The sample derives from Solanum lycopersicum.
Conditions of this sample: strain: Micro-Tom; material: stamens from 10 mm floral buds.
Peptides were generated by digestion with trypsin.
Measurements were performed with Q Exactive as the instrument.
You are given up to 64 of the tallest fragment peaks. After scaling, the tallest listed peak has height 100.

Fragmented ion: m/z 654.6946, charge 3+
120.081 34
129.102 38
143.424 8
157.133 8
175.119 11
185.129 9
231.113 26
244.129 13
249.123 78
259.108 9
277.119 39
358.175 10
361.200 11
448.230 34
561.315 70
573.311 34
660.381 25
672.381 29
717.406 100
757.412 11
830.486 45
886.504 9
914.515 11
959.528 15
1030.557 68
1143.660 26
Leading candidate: EFVSLDKLAELGVLSWR, secure, 99%
Modifications: none
Calculated monoisotopic mass: 1961.0622 Da
Share of listed intensity explained: 80%
Protein match: Acireductone dioxygenase (A0A3Q7I7R7)
Species: Solanum lycopersicum
Neutral mass: 1961.062 Da
Stretches of unproven order: E1-F2, V3-K7
Fragment assignments:
| m/z | ion |
|---|---|
| 717.406 | y6 |
| 249.123 | a2 |
| 561.315 | y4 |
| 1030.557 | y9 |
| 830.486 | y7 |
| 277.119 | b2 |
| 120.081 | Imm-F |
| 448.230 | y3 |
| 1143.660 | y10 |
| 660.381 | y5 |
| 959.528 | y8 |
| 244.129 | int(DK) |
| 914.515 | b8-H2O |
| 175.119 | y1 |
| 361.200 | y2 |
| 358.175 | b3-H2O |
| 259.108 | b2-H2O |
| 185.129 | int(LA) |
| 157.133 | int(LA-CO) |